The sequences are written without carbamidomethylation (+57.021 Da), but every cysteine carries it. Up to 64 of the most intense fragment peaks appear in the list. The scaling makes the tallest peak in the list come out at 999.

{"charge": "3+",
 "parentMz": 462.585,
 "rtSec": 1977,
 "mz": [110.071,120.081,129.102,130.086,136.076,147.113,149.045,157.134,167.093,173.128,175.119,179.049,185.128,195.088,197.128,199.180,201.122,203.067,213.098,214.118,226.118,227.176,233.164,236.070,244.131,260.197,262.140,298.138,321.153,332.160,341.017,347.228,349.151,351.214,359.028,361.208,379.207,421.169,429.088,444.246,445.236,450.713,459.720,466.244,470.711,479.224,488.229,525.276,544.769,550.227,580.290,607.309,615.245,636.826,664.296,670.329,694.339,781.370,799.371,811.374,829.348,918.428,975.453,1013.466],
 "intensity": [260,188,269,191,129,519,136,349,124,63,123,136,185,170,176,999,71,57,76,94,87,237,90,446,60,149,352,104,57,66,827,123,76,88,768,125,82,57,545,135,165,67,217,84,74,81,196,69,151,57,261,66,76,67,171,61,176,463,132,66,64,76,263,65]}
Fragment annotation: 147.113 (y1), 262.140 (y2), 361.208 (y3), 694.339 (y6), 781.370 (y7), 918.428 (y8), 459.720 (y8++), 975.453 (y9), 488.229 (y9++), 544.769 (y10++), 580.290 (y11++), 636.826 (y12++), 227.176 (b2), 129.102 (y1-H2O), 130.086 (y1-NH3), 244.131 (y2-H2O), 450.713 (y8-H2O++), 479.224 (y9-H2O++), 199.180 (a2), 157.134 (int. IA-CO), 167.093 (int. GH-CO), 185.128 (int. IA), 195.088 (int. GH), 379.207 (int. ALGH), 421.169 (int. SGFE), 110.071 (immonium H), 120.081 (immonium F)
Best hit: IIALGHSGFEVDK (prob. 99%)
Mods: none
Chemical formula: C63H100N16O19
Calculated monoisotopic mass: 1384.7351 Da
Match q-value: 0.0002
From protein: 5'-nucleotidase (NT5E, Q05927)
Organism: Bos taurus
Order taken from the database: G8-E10

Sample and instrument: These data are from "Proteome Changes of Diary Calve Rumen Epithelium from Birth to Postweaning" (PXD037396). The sample derives from Bos taurus. Conditions of this sample: strain: Holstein; material: rumen epithelium. The digest was prepared with trypsin. Spectra from Q Exactive HF, fragmentation method HCD.